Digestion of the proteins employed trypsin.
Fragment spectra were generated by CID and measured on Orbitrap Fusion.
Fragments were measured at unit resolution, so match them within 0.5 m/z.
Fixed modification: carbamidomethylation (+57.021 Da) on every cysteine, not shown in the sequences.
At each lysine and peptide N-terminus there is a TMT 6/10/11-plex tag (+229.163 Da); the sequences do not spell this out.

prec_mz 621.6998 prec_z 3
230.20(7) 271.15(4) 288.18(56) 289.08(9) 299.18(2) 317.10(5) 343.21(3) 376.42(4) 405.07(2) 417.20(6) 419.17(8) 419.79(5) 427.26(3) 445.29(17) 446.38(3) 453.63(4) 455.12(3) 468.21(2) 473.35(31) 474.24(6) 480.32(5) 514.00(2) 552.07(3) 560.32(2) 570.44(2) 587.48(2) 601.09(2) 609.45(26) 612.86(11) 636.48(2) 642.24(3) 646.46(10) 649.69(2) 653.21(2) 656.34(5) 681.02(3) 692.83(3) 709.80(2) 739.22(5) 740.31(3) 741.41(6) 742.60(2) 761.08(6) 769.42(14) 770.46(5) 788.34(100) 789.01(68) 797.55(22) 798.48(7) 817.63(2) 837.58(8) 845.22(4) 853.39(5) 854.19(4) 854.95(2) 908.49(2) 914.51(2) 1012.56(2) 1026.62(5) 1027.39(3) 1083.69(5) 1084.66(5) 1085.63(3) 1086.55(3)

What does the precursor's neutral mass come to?
Neutral mass = 3 × (m/z − 1.00728) = 1862.078 Da.

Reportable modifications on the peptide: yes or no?
None.

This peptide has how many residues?
It contains 13 residues.

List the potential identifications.
* LHKPPADSGVDLR [99%]

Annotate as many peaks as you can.
b11++ 788.34, y2 288.18, b7++ 609.45, y6 646.46, b3 837.58, y12++ 761.08, y10 1026.62, b2 480.32, b12++ 845.22, b1 343.21, b6++ 552.07, y10++ 514.00

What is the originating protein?
Monocarboxylate transporter 4 (SLC16A3, O15427), residues 429 to 441.

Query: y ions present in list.
y2, y6, y10 and y12.